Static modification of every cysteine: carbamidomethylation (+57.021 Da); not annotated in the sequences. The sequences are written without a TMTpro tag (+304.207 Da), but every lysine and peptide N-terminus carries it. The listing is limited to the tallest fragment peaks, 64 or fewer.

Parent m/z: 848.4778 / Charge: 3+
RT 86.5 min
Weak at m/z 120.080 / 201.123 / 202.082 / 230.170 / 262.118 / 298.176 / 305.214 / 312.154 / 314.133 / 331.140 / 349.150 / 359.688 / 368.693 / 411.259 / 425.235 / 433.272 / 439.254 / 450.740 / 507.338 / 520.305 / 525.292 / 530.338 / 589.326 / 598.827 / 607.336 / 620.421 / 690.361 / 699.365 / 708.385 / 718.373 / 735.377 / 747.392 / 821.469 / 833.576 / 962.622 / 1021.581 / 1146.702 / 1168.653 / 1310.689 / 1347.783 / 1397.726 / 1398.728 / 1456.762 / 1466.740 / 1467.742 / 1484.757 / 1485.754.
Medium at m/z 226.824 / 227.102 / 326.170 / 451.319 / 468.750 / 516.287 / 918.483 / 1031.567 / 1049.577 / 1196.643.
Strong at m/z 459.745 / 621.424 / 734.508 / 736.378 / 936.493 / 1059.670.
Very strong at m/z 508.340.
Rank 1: GASSEISLFNSSPEVILGK (prob. 0.99)
PTMs: only the fixed ones | Molecular formula: C101[13C]14H189N23[15N]4O36 | Cleavages seen: 16 of 18 | Precursor neutral mass: 2542.412 Da | Order not shown by the fragments: G1-A2, I6-S7
Peak annotations:
Imm-F: 120.080
IS internal: 201.123
NS internal: 202.082
PE internal: 227.102
FN internal: 262.118
whole tag: 305.214
SPE internal: 314.133
PEV internal: 326.170
FNS-H2O internal: 331.140
FNS internal: 349.150
b2: 433.272
PEVI internal: 439.254
y1: 451.319
y2: 508.340
b3: 520.305
y7²⁺: 530.338
b4-H2O: 589.326
b4: 607.336
y3: 621.424
a5: 708.385
b5-H2O: 718.373
y4: 734.508
b5: 736.378
y5: 833.576
b7-H2O: 918.483
b7: 936.493
y6: 962.622
a8: 1021.581
b8-H2O: 1031.567
b8: 1049.577
y7: 1059.670
y8: 1146.702
a9: 1168.653
b9: 1196.643
b10: 1310.689
y10: 1347.783
b11: 1397.726
b11 isotope: 1398.728
a12: 1456.762
b12-H2O: 1466.740
b12-H2O isotope: 1467.742
b12: 1484.757
b12 isotope: 1485.754

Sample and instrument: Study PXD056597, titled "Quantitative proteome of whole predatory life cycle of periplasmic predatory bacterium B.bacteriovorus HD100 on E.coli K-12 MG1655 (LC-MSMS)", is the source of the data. The sample was prepared from Bdellovibrio bacteriovorus HD100. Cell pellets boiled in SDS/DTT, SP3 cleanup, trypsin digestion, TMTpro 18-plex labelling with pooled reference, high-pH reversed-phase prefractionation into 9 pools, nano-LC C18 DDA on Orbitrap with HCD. The sample: strain: HD100 and K-12 MG1655; material: cell pellet; genotype: wild type; medium: Ca/HEPES buffer. Protease for the digest: trypsin. Data acquired on Orbitrap Fusion Lumos.